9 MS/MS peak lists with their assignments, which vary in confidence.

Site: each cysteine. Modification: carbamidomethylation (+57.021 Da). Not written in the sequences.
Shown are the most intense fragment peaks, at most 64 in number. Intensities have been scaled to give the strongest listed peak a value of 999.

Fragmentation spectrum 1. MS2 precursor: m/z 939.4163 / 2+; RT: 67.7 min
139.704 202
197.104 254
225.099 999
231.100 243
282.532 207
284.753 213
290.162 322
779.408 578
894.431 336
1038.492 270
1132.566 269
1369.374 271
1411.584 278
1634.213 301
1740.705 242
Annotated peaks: 779.408 y6 | 894.431 y7 | 1038.492 y9 | 1411.584 y12 | 225.099 b2 | 197.104 a2 | 231.100 TE internal
Assignment: HSLEEDEGSDFITENR
Est. probability: 90%
Modifications: none
Neutral mass: 1876.818 Da
Order taken from the database: H1-S2, L3-E4, E5-E7, G8-S9, F11-R16

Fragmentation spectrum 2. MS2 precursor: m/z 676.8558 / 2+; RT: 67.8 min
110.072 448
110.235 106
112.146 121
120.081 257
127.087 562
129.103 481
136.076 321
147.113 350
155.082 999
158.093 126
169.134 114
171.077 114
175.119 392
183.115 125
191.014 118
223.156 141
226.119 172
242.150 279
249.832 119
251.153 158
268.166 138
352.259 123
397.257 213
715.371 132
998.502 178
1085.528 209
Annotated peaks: 147.113 y1 | 397.257 y3 | 998.502 y9 | 155.082 b2 | 268.166 b3 | 129.103 y1-H2O | 127.087 a2 | 223.156 HI-CO internal | 251.153 HI internal | 110.072 immonium H
Assignment: GPLSGAASWEHIK
Est. probability: 90%
Modifications: none
Neutral mass: 1351.697 Da
Order taken from the database: G1-P2, G5-E10, H11-I12

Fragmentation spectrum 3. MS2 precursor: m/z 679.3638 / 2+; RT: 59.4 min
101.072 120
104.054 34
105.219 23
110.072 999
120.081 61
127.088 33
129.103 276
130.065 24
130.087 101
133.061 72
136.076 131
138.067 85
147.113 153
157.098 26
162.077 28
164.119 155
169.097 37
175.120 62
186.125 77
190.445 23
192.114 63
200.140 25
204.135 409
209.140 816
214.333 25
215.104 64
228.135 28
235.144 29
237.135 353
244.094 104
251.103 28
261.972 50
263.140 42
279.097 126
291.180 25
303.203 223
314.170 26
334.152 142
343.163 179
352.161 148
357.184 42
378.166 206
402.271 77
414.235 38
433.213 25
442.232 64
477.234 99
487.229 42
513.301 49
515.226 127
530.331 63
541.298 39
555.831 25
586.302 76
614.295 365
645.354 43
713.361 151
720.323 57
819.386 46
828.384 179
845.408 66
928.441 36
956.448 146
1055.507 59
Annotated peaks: 147.113 y1 | 204.135 y2 | 303.203 y3 | 402.271 y4 | 530.331 y5 | 645.354 y6 | 237.135 b2 | 352.161 b3 | 515.226 b4 | 614.295 b5 | 713.361 b6 | 357.184 b6++ | 828.384 b7 | 956.448 b8 | 1055.507 b9 | 129.103 y1-H2O | 130.087 y1-NH3 | 186.125 y2-H2O | 513.301 y5-NH3 | 334.152 b3-H2O | 209.140 a2 | 487.229 a4 | 586.302 a5 | 157.098 VG internal | 200.140 QV-CO internal | 215.104 VD internal | 228.135 QV internal | 235.144 YV-CO internal | 244.094 DQ internal | 251.103 DY-CO internal | 263.140 YV internal | 279.097 DY internal | 314.170 VVD internal | 343.163 VDQ internal | 378.166 VDY internal | 442.232 VVDQ internal | 477.234 VDYV internal | 101.072 immonium Q | 110.072 immonium H | 136.076 immonium Y
Assignment: HVDYVVDQVVGK
Est. probability: 99%
Modifications: none
Neutral mass: 1356.713 Da
Order taken from the database: H1-V2

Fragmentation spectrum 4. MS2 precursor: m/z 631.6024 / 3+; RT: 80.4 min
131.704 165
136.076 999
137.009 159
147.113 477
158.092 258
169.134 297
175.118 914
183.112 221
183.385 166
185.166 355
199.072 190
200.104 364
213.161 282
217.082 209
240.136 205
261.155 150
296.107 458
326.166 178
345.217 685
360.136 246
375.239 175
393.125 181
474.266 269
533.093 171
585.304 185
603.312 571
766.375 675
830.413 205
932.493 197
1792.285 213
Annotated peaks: 175.118 y1 | 474.266 y4 | 603.312 y5 | 766.375 y6 | 200.104 b2 | 360.136 b3 | 158.092 y1-NH3 | 585.304 y5-H2O | 199.072 DT-H2O internal | 217.082 DT internal | 136.076 immonium Y
Assignment: AQCYMDTEQYEEAVR
Est. probability: 90%
Modifications: only the fixed ones
Neutral mass: 1891.785 Da
Order taken from the database: A1-Q2, Y4-Q9, E12-V14

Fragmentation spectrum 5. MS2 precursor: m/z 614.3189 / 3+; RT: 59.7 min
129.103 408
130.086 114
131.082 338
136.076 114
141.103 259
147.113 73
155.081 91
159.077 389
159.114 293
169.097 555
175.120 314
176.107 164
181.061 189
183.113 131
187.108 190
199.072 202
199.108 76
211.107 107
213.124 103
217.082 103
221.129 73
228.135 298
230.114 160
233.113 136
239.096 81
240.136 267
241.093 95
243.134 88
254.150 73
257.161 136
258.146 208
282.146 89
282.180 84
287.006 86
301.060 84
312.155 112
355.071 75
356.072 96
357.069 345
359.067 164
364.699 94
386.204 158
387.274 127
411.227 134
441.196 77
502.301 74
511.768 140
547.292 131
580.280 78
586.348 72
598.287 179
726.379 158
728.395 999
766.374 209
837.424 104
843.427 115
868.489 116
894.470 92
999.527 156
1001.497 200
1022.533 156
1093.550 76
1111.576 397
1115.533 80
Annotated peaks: 233.113 y2 | 159.077 b2 | 258.146 b3 | 386.204 b4 | 1111.576 b12 | 1115.533 y12-H2O | 240.136 b3-H2O | 1022.533 b11-H2O | 511.768 b11-H2O++ | 131.082 a2 | 282.146 PPS internal | 282.180 PAI internal | 411.227 PAIE internal
Assignment: SAVQKPPSTGSAPAIESVD
Est. probability: 90%
Modifications: none
Neutral mass: 1839.935 Da
Order taken from the database: S1-A2, K5-A12, P13-S17, V18-D19

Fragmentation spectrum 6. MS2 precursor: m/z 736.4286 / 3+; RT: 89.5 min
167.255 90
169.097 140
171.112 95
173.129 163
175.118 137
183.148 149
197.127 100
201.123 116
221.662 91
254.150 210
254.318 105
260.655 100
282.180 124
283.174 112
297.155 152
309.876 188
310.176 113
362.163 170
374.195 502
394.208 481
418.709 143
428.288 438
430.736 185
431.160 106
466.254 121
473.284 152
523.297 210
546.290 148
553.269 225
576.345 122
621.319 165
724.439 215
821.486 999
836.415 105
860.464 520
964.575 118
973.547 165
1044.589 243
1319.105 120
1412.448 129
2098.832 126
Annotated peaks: 428.288 y4 | 724.439 y7 | 821.486 y8 | 201.123 b2 | 553.269 b6 | 374.195 b8++ | 860.464 b9 | 430.736 b9++ | 973.547 b10 | 1044.589 b11 | 173.129 a2 | 169.097 AP internal | 171.112 AV internal | 282.180 PLA internal | 297.155 PAQ internal | 394.208 PPAQ internal
Assignment: SLHSAGPPLLAVTAAPPAQPLAK
Est. probability: 90%
Modifications: none
Neutral mass: 2206.264 Da
Order taken from the database: S1-L2, H3-G6, V12-A15, P17-Q19, P20-K23

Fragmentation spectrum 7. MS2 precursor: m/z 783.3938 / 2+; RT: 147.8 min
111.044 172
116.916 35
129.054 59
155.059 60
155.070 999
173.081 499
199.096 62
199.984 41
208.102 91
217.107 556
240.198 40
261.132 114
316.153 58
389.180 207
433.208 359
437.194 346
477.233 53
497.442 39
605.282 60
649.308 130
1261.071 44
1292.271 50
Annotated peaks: none made
Assignment: no confident match
Neutral mass: 1564.773 Da

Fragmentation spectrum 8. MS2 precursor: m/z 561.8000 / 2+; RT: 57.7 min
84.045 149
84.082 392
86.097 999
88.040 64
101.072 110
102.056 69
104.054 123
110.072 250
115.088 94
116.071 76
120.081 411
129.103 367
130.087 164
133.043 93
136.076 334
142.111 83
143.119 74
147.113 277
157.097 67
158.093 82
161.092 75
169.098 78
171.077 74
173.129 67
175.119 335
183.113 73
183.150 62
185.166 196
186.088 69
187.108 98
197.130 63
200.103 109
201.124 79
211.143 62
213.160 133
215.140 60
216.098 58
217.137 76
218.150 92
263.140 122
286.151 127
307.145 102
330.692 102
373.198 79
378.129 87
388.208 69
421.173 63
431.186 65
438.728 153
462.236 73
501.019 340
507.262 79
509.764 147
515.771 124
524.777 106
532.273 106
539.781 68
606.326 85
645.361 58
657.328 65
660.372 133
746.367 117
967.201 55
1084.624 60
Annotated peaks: none made
Assignment: unassigned
Neutral mass: 1121.585 Da

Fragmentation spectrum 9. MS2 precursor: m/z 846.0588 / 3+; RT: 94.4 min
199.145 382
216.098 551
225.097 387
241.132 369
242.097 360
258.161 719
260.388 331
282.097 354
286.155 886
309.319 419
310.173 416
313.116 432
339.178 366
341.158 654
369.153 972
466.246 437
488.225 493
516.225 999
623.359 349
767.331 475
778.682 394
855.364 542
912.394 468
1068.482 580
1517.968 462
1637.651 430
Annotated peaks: none made
Assignment: unidentified
Neutral mass: 2535.155 Da

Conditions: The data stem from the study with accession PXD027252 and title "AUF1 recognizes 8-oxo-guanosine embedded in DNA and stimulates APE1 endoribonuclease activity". The material is from Homo sapiens. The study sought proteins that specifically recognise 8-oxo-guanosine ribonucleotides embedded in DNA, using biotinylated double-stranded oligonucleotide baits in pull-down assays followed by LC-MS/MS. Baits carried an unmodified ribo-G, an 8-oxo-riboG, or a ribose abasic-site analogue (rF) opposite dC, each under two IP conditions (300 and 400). The digest was prepared with trypsin. Note that the data were acquired on Q Exactive with HCD fragmentation.